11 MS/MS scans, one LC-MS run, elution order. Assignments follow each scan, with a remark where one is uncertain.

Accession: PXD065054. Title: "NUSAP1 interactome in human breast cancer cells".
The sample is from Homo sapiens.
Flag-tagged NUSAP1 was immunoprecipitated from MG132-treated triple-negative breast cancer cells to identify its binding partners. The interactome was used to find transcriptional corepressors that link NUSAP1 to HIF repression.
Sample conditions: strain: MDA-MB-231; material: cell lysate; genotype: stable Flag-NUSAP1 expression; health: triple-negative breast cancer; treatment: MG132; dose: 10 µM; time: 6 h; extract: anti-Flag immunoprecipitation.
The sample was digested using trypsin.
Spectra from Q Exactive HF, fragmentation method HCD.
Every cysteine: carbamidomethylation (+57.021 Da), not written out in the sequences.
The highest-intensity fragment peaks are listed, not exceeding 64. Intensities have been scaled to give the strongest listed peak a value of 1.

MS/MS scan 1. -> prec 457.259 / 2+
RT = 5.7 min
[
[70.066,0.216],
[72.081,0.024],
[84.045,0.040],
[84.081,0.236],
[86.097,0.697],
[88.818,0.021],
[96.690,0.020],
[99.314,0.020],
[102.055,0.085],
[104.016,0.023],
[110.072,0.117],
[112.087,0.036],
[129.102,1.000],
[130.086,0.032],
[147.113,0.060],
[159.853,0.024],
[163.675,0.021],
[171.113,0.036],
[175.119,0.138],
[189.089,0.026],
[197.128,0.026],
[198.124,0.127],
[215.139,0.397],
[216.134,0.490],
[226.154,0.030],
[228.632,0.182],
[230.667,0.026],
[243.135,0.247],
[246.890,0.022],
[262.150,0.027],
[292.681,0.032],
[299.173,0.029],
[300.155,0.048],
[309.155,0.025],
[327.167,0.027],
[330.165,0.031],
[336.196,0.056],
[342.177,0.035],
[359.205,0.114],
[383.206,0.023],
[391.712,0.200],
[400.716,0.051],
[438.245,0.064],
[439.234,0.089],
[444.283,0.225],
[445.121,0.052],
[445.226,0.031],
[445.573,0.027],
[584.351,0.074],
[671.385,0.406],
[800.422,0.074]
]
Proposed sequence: LESKPPSR - almost certain
Modified residues: none; Elemental formula: C39H68N12O13; Matched intensity: 68%; Backbone bonds with an ion: 7 of 7
Fragment annotation:
70.066: immonium P
84.045: immonium E-H2O
84.081: immonium K-NH3
86.097: immonium L/I
102.055: immonium E
112.087: immonium R-NH3
175.119: y1
198.124: SK-H2O internal
215.139: a2
216.134: SK internal
226.154: KP internal
228.632: y4++
243.135: b2
262.150: y2
292.681: y5++
330.165: b3
336.196: y6++
342.177: y3-NH3
359.205: y3
391.712: y7-H2O++
400.716: y7++
438.245: y4-H2O
439.234: y4-NH3
584.351: y5
671.385: y6
800.422: y7

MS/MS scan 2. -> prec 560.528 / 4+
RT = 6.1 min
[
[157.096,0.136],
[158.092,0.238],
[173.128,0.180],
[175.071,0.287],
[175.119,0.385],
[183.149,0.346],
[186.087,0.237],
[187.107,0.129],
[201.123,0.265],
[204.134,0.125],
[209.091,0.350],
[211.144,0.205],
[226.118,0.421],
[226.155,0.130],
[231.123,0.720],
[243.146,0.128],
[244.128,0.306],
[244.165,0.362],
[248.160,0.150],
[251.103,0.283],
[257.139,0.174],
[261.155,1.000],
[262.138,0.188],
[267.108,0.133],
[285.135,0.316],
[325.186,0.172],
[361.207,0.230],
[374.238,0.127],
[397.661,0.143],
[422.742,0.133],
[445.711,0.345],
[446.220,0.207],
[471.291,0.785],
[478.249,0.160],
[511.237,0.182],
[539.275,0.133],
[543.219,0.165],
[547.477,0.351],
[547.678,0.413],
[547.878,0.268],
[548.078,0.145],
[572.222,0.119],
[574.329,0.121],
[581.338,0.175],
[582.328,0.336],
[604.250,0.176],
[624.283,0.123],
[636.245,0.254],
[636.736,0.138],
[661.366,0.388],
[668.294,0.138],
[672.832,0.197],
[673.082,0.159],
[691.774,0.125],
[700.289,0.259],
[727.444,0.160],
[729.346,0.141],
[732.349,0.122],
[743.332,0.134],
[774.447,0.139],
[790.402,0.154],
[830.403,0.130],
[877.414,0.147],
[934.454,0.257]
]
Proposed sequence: KHFEEHNSM[+15.9949]NELKQPINK - highly likely
Modified residues: oxidation on M9; Elemental formula: C96H151N29O31S; Matched intensity: 23%; Backbone bonds with an ion: 5 of 17
Fragment annotation:
243.146: y2-H2O
244.128: y2-NH3
261.155: y2
325.186: PIN internal
374.238: y3
471.291: y4
543.219: HFEE internal
582.328: y5-NH3
691.774: b11-NH3++
700.289: b11++
727.444: y6

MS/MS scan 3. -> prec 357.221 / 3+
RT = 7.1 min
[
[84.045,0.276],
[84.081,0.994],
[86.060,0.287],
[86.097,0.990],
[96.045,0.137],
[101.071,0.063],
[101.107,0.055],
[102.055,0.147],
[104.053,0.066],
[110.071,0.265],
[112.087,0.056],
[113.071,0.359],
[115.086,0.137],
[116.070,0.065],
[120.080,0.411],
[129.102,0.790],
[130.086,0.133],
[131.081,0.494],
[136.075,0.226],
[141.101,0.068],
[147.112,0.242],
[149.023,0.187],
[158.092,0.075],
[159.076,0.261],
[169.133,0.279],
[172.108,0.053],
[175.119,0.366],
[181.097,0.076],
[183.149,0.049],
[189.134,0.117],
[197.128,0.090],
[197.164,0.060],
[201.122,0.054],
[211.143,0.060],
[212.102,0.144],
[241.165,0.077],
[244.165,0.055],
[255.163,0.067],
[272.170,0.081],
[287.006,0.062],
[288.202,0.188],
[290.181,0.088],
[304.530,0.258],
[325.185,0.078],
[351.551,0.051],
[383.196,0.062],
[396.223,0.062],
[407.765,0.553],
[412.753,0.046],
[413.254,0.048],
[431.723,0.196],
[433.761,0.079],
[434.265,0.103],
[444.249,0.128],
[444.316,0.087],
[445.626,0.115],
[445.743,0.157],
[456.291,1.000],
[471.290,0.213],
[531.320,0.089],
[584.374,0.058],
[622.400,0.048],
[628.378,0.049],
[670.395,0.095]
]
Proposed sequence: TARIIDKPR - more likely than not
Fragment annotation:
84.081: immonium K-NH3
86.097: immonium L/I
101.107: immonium K
112.087: immonium R-NH3
158.092: y1-NH3
175.119: y1
272.170: y2
351.551: precursor-NH3+++
628.378: y5
670.395: b6

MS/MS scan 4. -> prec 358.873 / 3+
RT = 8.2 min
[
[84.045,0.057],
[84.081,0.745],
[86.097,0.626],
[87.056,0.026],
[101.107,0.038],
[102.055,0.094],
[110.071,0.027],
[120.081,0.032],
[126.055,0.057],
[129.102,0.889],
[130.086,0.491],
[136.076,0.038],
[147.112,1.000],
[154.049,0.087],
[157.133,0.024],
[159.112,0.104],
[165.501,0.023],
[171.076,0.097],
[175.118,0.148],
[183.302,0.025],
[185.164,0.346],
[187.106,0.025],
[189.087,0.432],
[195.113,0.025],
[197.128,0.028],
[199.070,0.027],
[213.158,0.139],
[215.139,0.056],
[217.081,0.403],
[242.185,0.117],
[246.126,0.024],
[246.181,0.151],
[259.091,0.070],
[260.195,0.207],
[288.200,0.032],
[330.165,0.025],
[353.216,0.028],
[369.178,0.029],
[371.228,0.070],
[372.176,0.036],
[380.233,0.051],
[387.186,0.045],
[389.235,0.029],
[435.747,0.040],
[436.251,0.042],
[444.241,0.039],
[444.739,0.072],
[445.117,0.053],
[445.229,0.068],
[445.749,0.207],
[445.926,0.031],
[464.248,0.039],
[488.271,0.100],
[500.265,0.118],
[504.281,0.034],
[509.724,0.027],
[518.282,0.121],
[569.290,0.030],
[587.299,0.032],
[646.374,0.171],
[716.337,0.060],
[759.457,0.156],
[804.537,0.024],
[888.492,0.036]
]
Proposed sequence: VSELKEELK - almost certain
Modified residues: none; Elemental formula: C47H83N11O17; Matched intensity: 64%; Backbone bonds with an ion: 8 of 8
Fragment annotation:
84.045: immonium E-H2O
84.081: immonium K-NH3
86.097: immonium L/I
101.107: immonium K
102.055: immonium E
129.102: y1-H2O
130.086: y1-NH3
147.112: y1
159.112: a2
187.106: b2
242.185: y2-H2O
260.195: y2
330.165: SEL internal
369.178: KEE-H2O internal
371.228: y3-H2O
372.176: EEL internal
380.233: y6++
387.186: KEE internal
389.235: y3
435.747: y7-H2O++
436.251: y7-H2O++ 13C
488.271: y8++
500.265: y4-H2O
518.282: y4
646.374: y5
759.457: y6
888.492: y7

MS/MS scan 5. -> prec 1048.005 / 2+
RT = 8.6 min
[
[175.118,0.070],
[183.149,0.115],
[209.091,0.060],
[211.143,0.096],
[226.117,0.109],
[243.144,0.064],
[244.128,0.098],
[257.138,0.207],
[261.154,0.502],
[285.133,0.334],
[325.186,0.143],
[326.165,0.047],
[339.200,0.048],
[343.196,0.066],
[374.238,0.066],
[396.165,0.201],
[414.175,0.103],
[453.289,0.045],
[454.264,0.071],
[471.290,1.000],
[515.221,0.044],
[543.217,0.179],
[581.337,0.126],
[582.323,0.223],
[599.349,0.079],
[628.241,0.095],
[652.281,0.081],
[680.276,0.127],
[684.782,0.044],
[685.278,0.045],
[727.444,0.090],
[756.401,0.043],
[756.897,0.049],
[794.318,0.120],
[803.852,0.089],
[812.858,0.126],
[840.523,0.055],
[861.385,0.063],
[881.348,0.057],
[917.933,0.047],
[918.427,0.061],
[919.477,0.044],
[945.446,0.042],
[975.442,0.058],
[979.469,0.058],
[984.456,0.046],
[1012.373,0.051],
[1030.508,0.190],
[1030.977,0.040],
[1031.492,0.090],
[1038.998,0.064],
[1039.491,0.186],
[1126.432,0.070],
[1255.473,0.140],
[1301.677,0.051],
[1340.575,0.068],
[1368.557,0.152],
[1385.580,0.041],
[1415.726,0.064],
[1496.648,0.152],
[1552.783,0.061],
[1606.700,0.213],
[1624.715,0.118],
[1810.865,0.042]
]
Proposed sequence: HFEEHNSMNELKQPINK - almost certain
Modified residues: none; Elemental formula: C90H139N27O29S; Matched intensity: 84%; Backbone bonds with an ion: 14 of 16
Fragment annotation:
183.149: PI-CO internal
211.143: PI internal
226.117: QP internal
243.144: y2-H2O
244.128: y2-NH3
257.138: a2
261.154: y2
285.133: b2
325.186: PIN internal
339.200: QPI internal
374.238: y3
396.165: b3-H2O
414.175: b3
454.264: y4-NH3
471.290: y4
515.221: a4
543.217: b4
582.323: y5-NH3
599.349: y5
628.241: b10++
652.281: a5
680.276: b5
684.782: b11++
685.278: b11++ 13C
727.444: y6
794.318: b6
803.852: b13-H2O++
812.858: b13++
840.523: y7
861.385: b14++
881.348: b7
917.933: b15++
918.427: b15++ 13C
979.469: y16++
1038.998: precursor-H2O++
1039.491: precursor-NH3++
1126.432: b9
1255.473: b10
1301.677: y11
1368.557: b11
1415.726: y12
1496.648: b12
1552.783: y13
1606.700: b13-H2O
1624.715: b13
1810.865: y15

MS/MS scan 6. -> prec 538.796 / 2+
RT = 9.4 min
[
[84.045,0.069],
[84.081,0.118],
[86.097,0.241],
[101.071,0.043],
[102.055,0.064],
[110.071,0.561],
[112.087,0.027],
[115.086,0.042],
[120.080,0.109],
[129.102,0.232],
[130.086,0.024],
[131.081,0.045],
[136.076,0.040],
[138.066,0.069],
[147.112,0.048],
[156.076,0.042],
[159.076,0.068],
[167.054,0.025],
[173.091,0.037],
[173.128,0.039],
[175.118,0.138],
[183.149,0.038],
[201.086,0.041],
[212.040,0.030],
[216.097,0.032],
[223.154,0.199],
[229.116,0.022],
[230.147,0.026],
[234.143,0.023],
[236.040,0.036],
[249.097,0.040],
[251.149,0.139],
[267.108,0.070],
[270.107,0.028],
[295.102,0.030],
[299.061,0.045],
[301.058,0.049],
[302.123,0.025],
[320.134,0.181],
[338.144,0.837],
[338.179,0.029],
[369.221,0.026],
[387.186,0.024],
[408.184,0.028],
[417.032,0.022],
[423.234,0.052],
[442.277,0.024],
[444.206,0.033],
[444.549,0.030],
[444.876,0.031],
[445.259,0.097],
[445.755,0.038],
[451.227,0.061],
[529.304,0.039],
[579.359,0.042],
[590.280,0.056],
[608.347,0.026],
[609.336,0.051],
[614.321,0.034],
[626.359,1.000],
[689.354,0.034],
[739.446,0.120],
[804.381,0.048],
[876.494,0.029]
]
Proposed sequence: AEHIPSGPLR - almost certain
Modified residues: none; Elemental formula: C47H77N15O14; Matched intensity: 68%; Backbone bonds with an ion: 6 of 9
Fragment annotation:
84.045: immonium E-H2O
86.097: immonium L/I
102.055: immonium E
110.071: immonium H
112.087: immonium R-NH3
173.091: a2
175.118: y1
201.086: b2
223.154: HI-CO internal
249.097: EH-H2O internal
251.149: HI internal
267.108: EH internal
320.134: b3-H2O
338.144: b3
423.234: a4
442.277: y4
451.227: b4
529.304: y5
608.347: y6-H2O
609.336: y6-NH3
626.359: y6
739.446: y7
876.494: y8

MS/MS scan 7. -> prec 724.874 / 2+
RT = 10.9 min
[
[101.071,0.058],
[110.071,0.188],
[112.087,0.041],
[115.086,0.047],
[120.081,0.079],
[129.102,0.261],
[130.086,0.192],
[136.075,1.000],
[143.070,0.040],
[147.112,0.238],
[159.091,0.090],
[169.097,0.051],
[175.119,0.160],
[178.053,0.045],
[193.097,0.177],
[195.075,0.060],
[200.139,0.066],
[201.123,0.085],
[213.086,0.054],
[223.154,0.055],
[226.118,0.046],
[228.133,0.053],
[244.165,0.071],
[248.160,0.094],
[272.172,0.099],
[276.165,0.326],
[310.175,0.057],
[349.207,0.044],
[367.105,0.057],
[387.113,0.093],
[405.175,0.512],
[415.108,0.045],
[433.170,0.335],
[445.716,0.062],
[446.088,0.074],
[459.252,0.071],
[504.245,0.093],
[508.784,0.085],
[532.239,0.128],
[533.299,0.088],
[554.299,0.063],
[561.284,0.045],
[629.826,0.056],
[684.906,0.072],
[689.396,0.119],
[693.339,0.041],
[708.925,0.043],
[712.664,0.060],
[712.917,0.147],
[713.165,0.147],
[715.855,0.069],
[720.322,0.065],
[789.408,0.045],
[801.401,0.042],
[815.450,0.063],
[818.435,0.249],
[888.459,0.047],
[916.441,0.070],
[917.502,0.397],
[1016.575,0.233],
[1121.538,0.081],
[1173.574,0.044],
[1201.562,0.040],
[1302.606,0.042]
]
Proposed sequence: RCSRAVEGSGLTR - highly likely
Modified residues: only the fixed ones; Elemental formula: C56H101N23O20S; Matched intensity: 13%; Backbone bonds with an ion: 4 of 12
Fragment annotation:
112.087: immonium R-NH3
175.119: y1
276.165: y2
533.299: y5
801.401: y8-NH3
818.435: y8
916.441: b8
1173.574: b11

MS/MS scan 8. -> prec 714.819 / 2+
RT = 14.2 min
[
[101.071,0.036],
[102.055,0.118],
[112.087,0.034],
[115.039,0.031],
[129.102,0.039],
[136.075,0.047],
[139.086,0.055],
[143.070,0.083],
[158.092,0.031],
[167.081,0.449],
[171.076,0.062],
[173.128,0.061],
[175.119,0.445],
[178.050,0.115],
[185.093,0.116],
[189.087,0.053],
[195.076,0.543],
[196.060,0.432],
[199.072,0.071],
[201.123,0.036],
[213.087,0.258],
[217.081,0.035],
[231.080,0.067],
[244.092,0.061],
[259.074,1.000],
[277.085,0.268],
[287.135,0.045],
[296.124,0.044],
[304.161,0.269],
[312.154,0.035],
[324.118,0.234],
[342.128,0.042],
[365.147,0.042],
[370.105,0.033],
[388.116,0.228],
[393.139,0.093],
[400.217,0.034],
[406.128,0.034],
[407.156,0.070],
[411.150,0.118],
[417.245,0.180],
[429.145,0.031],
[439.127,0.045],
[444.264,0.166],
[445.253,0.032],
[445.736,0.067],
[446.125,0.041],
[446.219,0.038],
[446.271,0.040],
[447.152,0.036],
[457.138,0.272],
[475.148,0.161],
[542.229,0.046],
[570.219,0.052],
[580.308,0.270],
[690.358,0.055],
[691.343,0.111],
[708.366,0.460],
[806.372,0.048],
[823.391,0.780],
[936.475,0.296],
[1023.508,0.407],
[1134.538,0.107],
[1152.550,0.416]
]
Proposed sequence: EM[+15.9949]ESIDQYIER - almost certain
Modified residues: oxidation on M2; Elemental formula: C59H93N15O24S; Matched intensity: 66%; Backbone bonds with an ion: 9 of 10
Fragment annotation:
101.071: immonium Q
102.055: a1
112.087: immonium R-NH3
136.075: immonium Y
158.092: y1-NH3
173.128: SI-CO internal
175.119: y1
189.087: ES-CO internal
199.072: ES-H2O internal
201.123: SI internal
213.087: b2-CH4SO
217.081: ES internal
244.092: DQ internal
259.074: b2-H2O
277.085: b2
287.135: y2-NH3
304.161: y2
342.128: b3-CH4SO
388.116: b3-H2O
400.217: y3-NH3
406.128: b3
407.156: DQY internal
417.245: y3
475.148: b4-H2O
580.308: y4
690.358: y5-H2O
691.343: y5-NH3
708.366: y5
806.372: y6-NH3
823.391: y6
936.475: y7
1023.508: y8
1134.538: y9-H2O
1152.550: y9

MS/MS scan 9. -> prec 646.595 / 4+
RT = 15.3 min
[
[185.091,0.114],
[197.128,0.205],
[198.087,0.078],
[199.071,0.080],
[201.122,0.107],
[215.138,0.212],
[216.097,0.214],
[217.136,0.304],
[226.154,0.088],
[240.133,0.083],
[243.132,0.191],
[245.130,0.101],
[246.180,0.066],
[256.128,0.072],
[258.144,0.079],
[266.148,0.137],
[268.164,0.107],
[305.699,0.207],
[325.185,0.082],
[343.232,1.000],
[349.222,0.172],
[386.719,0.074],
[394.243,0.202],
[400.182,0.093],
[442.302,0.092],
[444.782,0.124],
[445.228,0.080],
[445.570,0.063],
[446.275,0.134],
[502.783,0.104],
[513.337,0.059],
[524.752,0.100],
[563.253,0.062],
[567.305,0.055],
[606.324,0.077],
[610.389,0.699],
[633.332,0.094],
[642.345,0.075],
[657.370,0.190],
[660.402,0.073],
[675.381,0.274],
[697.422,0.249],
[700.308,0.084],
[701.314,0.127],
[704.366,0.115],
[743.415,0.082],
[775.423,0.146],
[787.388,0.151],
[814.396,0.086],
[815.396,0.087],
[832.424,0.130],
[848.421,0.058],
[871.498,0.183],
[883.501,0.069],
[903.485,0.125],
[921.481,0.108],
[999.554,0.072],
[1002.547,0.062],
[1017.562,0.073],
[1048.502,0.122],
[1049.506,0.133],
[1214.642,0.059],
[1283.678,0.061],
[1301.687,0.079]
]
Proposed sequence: KPPAPPSPVQSQSPSTNWSPAVPVK - almost certain
Modified residues: none; Elemental formula: C117H183N31O35; Matched intensity: 57%; Backbone bonds with an ion: 15 of 24
Fragment annotation:
185.091: PS internal
197.128: PV internal
198.087: QS-H2O internal
216.097: QS internal
226.154: b2
246.180: y2
256.128: SPA internal
266.148: PPA internal
268.164: PAV internal
305.699: y6++
325.185: PVQ internal
343.232: y3
386.719: b8++
394.243: b4
400.182: SQSP internal
442.302: y4
513.337: y5
606.324: PPSPVQ internal
610.389: y6
633.332: y12-NH3++
657.370: b7-H2O
675.381: b7
697.422: y7
848.421: y16-NH3++
871.498: b9
883.501: y8
999.554: b10
1214.642: b12
1283.678: b13-H2O
1301.687: b13

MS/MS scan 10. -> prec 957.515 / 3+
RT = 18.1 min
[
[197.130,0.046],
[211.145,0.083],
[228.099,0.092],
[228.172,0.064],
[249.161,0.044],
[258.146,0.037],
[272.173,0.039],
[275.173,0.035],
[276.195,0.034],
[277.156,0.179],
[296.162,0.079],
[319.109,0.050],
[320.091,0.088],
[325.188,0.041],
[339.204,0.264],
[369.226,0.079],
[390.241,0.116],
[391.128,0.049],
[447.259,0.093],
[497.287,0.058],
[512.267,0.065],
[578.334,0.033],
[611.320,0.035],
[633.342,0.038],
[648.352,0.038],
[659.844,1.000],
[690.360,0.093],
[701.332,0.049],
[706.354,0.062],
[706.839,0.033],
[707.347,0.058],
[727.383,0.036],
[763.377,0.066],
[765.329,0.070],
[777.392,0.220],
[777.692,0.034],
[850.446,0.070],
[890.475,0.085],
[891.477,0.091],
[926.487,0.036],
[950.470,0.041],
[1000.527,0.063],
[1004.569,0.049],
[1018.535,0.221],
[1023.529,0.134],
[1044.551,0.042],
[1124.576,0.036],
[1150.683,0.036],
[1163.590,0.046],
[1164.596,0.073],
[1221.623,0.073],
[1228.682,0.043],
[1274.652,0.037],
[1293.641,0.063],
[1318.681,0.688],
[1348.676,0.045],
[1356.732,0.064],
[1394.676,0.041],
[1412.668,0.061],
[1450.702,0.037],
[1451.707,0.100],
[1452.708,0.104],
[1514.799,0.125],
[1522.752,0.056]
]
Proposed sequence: AALGPPAGTGGPAPLQPVPPTPAQTEQPPR - highly likely
Modified residues: none; Elemental formula: C128H204N36O39; Matched intensity: 57%; Backbone bonds with an ion: 13 of 29
Fragment annotation:
197.130: PV internal
211.145: PL internal
228.172: a3
272.173: y2
296.162: PPT internal
325.188: QPV internal
339.204: PLQ internal
369.226: y3
497.287: y4
512.267: y9++
578.334: b7
611.320: y11++
659.844: y12++
727.383: y6
850.446: b11
1000.527: b13-H2O
1018.535: b13
1023.529: y9
1124.576: y10
1221.623: y11
1228.682: b15
1318.681: y12
1356.732: b16
1514.799: y14

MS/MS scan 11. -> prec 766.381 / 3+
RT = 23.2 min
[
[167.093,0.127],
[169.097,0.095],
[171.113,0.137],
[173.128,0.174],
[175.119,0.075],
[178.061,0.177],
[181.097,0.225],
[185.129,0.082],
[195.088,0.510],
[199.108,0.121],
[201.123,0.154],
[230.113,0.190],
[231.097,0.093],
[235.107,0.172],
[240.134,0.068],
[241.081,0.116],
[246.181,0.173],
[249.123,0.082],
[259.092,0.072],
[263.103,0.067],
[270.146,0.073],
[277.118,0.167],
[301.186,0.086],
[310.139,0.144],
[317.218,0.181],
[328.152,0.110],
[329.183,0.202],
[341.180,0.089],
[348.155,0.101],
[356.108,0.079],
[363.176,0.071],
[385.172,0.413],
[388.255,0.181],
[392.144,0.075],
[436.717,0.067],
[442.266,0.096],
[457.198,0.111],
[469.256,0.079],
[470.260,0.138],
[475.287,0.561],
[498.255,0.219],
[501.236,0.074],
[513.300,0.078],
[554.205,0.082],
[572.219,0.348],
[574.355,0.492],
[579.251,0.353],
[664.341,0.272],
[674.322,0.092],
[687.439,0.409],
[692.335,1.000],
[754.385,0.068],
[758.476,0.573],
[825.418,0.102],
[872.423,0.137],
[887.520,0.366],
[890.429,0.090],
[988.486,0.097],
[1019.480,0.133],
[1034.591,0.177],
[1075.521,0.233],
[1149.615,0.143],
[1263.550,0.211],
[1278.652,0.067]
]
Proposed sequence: GHPATDLPTEEDFEALVSAAVK - almost certain
Modified residues: none; Elemental formula: C101H157N25O36; Matched intensity: 83%; Backbone bonds with an ion: 16 of 21
Fragment annotation:
167.093: a2
169.097: PA internal
171.113: AV internal
181.097: PT-H2O internal
185.129: AL internal
195.088: b2
199.108: PT internal
230.113: SAA internal
231.097: TE internal
235.107: DF-CO internal
241.081: EE-H2O internal
246.181: y2
249.123: FE-CO internal
259.092: EE internal
263.103: DF internal
270.146: PAT internal
277.118: FE internal
310.139: PTE-H2O internal
317.218: y3
328.152: PTE internal
329.183: VSAA internal
348.155: FEA internal
363.176: b4
385.172: PATD internal
388.255: y4
392.144: EDF internal
436.717: b9-H2O++
475.287: y5
498.255: PATDL internal
501.236: b10-H2O++
572.219: PTEED internal
574.355: y6
579.251: b6
664.341: a7
674.322: b7-H2O
687.439: y7
692.335: b7
758.476: y8
872.423: b9-H2O
887.520: y9
890.429: b9
1019.480: b10
1034.591: y10
1149.615: y11
1263.550: b12
1278.652: y12